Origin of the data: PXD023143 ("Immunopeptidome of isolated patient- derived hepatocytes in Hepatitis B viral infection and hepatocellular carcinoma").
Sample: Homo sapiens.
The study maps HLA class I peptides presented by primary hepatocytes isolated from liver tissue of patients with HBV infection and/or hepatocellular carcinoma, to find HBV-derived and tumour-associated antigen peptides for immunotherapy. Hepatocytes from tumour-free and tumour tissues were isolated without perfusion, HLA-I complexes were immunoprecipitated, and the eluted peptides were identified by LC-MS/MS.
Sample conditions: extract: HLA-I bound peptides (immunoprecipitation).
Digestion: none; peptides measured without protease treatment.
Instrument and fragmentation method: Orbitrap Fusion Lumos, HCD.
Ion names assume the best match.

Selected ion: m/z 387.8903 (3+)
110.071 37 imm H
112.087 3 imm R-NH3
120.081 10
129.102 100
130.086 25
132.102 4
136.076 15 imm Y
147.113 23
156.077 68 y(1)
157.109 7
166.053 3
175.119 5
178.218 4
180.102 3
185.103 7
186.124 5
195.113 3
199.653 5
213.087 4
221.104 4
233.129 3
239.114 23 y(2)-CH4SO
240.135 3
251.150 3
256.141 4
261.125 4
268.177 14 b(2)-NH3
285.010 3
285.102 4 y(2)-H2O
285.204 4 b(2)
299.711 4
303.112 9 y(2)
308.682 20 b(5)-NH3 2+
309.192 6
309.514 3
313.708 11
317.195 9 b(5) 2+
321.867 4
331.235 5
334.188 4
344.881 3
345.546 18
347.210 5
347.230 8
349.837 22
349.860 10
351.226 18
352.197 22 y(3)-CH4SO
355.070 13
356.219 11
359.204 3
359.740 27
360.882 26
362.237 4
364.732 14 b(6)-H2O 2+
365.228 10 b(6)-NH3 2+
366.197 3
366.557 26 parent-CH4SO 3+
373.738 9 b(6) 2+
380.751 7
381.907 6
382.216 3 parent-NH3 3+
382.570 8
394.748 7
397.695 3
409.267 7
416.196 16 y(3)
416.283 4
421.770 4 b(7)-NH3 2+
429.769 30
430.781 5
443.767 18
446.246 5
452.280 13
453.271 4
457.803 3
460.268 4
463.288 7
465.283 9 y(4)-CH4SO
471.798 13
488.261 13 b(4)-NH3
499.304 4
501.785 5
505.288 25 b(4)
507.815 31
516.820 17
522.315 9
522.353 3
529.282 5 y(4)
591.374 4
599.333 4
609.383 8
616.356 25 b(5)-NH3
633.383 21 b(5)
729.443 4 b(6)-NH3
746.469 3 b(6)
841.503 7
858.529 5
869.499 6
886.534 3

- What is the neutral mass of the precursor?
  Multiplying (m/z − 1.00728) by 3 gives a neutral mass of 1160.649 Da.

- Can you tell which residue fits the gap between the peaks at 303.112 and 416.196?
  The gap equals 113.084 and corresponds to leucine or isoleucine (L/I), which has a residue mass of 113.084.

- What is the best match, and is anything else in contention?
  {"KRYGKILM[Oxidation]H": "99%"}